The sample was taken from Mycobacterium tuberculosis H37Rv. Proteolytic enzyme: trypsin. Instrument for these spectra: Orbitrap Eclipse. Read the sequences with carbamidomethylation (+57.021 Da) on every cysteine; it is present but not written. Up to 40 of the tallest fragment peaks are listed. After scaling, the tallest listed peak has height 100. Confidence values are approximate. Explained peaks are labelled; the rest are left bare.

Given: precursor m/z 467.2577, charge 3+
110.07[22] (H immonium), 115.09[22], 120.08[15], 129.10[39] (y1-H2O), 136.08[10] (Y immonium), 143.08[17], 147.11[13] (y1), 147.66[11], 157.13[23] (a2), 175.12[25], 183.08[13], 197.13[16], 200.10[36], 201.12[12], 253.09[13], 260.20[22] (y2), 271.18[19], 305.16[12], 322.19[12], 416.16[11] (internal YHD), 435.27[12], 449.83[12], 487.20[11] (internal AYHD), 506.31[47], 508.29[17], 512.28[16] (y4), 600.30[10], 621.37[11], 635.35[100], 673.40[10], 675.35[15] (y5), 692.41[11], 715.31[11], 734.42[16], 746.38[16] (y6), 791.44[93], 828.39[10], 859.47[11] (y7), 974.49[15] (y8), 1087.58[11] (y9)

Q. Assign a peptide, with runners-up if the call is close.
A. IAQLDLAYHDIK
Conf.: 0.99
Other candidates: nothing close

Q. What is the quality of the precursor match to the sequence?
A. The theoretical m/z is 467.2575, which gives an error of +0.4 ppm.